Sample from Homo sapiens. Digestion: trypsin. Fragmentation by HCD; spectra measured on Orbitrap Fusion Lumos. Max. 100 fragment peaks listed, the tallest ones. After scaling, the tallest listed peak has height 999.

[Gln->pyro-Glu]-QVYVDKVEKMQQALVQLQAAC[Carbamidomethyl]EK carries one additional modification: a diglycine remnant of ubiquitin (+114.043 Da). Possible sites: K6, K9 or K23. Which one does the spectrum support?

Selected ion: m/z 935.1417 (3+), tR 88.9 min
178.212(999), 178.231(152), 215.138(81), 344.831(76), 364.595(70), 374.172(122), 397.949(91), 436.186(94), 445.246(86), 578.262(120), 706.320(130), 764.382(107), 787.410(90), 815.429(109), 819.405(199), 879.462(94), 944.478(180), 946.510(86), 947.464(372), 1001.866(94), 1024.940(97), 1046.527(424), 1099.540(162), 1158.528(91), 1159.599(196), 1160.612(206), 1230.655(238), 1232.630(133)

The modification is placed on K9, which gives [Gln->pyro-Glu]-QVYVDKVEK[GG]MQQALVQLQAAC[Carbamidomethyl]EK. Evidence: b7 at 815.429 and b8 at 944.478. Fits K9. Does not fit K6. A modification at K9 accounts for y8 at 947.464, y9 at 1046.527 and y11 at 1230.655, whereas one at K23 does not.

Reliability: 98%
Peak labels:
mz,ion
374.172,b3
436.186,y3
578.262,y5
706.320,y6
815.429,b7
819.405,y7
879.462,b14 2+
944.478,b8
947.464,y8
1046.527,y9
1230.655,y11